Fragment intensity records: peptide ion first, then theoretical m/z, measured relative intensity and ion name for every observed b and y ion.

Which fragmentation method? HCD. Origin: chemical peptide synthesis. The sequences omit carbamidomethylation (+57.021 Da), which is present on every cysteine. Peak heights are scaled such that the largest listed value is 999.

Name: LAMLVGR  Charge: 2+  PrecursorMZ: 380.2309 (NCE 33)
175.119, 999 y1 | 185.128, 258 b2 | 232.140, 167 y2 | 316.169, 133 b3 | 331.209, 334 y3 | 429.253, 61 b4 | 444.293, 387 y4 | 575.333, 628 y5 | 646.370, 469 y6

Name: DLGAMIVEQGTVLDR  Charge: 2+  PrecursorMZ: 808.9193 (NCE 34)
175.119, 443 y1 | 229.118, 270 b2 | 286.140, 621 b3 | 290.146, 62 y2 | 357.177, 554 b4 | 403.230, 108 y3 | 488.217, 248 b5 | 502.298, 60 y4 | 601.301, 88 b6 | 603.346, 83 y5
660.367, 329 y6 | 700.370, 16 b7 | 788.426, 279 y7 | 829.412, 18 b8 | 917.469, 625 y8 | 1016.537, 999 y9 | 1129.621, 518 y10 | 1260.662, 337 y11 | 1331.699, 35 y12 | 1388.720, 82 y13

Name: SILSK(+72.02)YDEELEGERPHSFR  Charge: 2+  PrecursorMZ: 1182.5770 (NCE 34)
175.119, 326 y1 | 201.123, 388 b2 | 314.207, 110 b3 | 322.187, 120 y2 | 557.773, 124 y9 2+ | 643.331, 465 y5 | 678.836, 112 y11 2+ | 743.358, 999 y12 2+ | 799.432, 161 y6 | 800.871, 102 y13 2+
985.496, 277 y8 | 1025.977, 143 y16 2+ | 1721.823, 223 b14

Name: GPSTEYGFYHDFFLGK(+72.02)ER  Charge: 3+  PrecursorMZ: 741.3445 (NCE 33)
155.081, 565 b2 | 175.119, 467 y1 | 242.114, 177 b3 | 281.153, 19 y4 2+ | 304.162, 92 y2 | 343.161, 30 b4 | 504.278, 94 y3 | 561.299, 620 y4 | 610.807, 334 y9 2+ | 674.383, 429 y5
692.338, 174 y10 2+ | 765.872, 80 y11 2+ | 794.383, 423 y12 2+ | 821.452, 454 y6 | 875.915, 441 y13 2+ | 940.436, 172 y14 2+ | 968.520, 830 y7 | 990.960, 195 y15 2+ | 1034.476, 356 y16 2+ | 1083.547, 999 y8
1220.606, 719 y9 | 1383.669, 297 y10 | 1530.738, 56 y11 | 1587.759, 106 y12 | 1750.822, 36 y13

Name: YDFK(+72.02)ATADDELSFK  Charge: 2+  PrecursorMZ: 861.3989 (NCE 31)
147.113, 460 y1 | 279.098, 999 b2 | 294.181, 395 y2 | 381.213, 939 y3 | 426.166, 360 b3 | 494.297, 518 y4 | 513.243, 24 y9 2+ | 548.761, 9 y10 2+ | 623.340, 279 y5 | 626.282, 324 b4
648.820, 60 y11 2+ | 697.319, 102 b5 | 722.354, 45 y12 2+ | 738.367, 188 y6 | 798.367, 60 b6 | 853.394, 218 y7 | 924.431, 254 y8 | 1025.479, 339 y9 | 1096.516, 248 y10 | 1296.632, 37 y11

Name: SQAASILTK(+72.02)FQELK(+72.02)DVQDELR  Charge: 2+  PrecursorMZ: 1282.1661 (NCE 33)
175.119, 273 y1 | 216.098, 605 b2 | 287.135, 582 b3 | 288.203, 310 y2 | 358.172, 271 b4 | 417.246, 570 y3 | 445.204, 197 b5 | 532.273, 221 y4 | 558.288, 153 b6 | 660.331, 402 y5
671.372, 68 b7 | 759.400, 840 y6 | 772.420, 46 b8 | 874.427, 695 y7 | 972.536, 57 b9 | 1074.543, 666 y8 | 1187.627, 546 y9 | 1316.669, 470 y10 | 1444.728, 450 y11 | 1591.796, 999 y12
1791.912, 328 y13 | 1892.960, 418 y14

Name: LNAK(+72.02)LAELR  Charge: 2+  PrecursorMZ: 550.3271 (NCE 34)
175.119, 155 y1 | 228.134, 415 b2 | 288.203, 346 y2 | 299.171, 189 b3 | 301.187, 6 y5 2+ | 342.208, 5 b6 2+ | 401.245, 42 y6 2+ | 417.246, 129 y3 | 436.764, 23 y7 2+ | 488.283, 539 y4
493.785, 7 y8 2+ | 499.287, 55 b4 | 601.367, 999 y5 | 612.372, 10 b5 | 683.409, 4 b6 | 801.483, 497 y6 | 872.520, 921 y7 | 986.563, 278 y8